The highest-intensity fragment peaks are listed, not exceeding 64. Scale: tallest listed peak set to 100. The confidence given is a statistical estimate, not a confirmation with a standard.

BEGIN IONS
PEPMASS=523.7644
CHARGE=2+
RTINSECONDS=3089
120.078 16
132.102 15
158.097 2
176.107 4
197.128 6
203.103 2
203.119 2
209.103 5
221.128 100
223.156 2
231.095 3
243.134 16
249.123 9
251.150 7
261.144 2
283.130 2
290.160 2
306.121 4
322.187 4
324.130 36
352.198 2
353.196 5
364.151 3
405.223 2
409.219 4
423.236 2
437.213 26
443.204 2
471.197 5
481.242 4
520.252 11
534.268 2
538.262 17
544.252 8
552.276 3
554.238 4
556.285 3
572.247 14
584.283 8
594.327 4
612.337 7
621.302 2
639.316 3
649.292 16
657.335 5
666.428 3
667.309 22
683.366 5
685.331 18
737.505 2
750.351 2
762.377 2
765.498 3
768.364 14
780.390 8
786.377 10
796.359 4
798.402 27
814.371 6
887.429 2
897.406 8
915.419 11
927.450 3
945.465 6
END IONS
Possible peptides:
1. TFDAHLTEL (99%)
Modified residues: none
Monoisotopic mass: 1045.5080 Da
Intensity explained: 71%
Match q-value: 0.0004
Taxon: Homo sapiens
Observed mass: 1045.514 Da
Residues the ladder does not order: none
Marked peaks: 132.102 (y1), 203.103 (internal-TE-CO), 209.103 (internal-AH), 221.128 (a2), 223.156 (internal-HL-CO), 231.095 (internal-TE), 243.134 (y2-H2O), 249.123 (b2), 251.150 (internal-HL), 261.144 (y2), 322.187 (internal-AHL), 324.130 (internal-DAH), 352.198 (internal-HLT), 364.151 (b3), 423.236 (internal-AHLT), 437.213 (internal-DAHL), 471.197 (internal-FDAH), 481.242 (internal-HLTE), 544.252 (a5), 554.238 (b5-H2O), 572.247 (b5), 594.327 (y5-H2O), 612.337 (y5), 657.335 (a6), 683.366 (y6), 685.331 (b6), 768.364 (b7-H2O), 780.390 (y7-H2O), 786.377 (b7), 798.402 (y7), 887.429 (a8), 897.406 (b8-H2O), 915.419 (b8), 927.450 (y8-H2O), 945.465 (y8)

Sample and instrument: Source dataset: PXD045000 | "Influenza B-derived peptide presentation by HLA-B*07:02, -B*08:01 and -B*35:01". Taxonomy: Homo sapiens. Conditions of this sample: strain: C1R.B*35:01; material: B-lymphoblastoid cells; genotype: transfected with HLA-B*35:01; treatment: uninfected; extract: HLA class I peptides immunopurified with W6/32 antibody; fraction: pool 2. Protease digestion: not performed. Note that the instrument was Q Exactive.